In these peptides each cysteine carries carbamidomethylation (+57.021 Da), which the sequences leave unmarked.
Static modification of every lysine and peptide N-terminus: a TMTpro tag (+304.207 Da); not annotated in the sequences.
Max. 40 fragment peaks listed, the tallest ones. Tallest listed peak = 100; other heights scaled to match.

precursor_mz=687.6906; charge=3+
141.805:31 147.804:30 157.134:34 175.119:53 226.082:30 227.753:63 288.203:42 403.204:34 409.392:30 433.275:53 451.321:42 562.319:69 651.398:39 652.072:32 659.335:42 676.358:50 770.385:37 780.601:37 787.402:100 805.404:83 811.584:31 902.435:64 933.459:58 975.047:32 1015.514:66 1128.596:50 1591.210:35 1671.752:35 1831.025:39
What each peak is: 175.119 (y1), 288.203 (y2), 433.275 (b1), 562.319 (b2), 659.335 (y5), 676.358 (b3), 770.385 (y6-17), 787.402 (y6), 805.404 (b4), 902.435 (y7), 933.459 (b5), 1015.514 (y8), 1128.596 (y9)
Peptide: QENEQLLDQNQEIR
ID confidence: 99%
Not ruled out: none found
Modified residues: only the fixed ones | Matched intensity: 57% | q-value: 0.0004 | Measured neutral mass: 2060.050 Da | Residues whose order the peaks leave open: N10-E12

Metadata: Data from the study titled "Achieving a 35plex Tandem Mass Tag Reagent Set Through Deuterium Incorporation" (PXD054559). Sample organism: Homo sapiens. The sample: material: cells. The proteins had been digested by trypsin. The peptide ions were fragmented by HCD.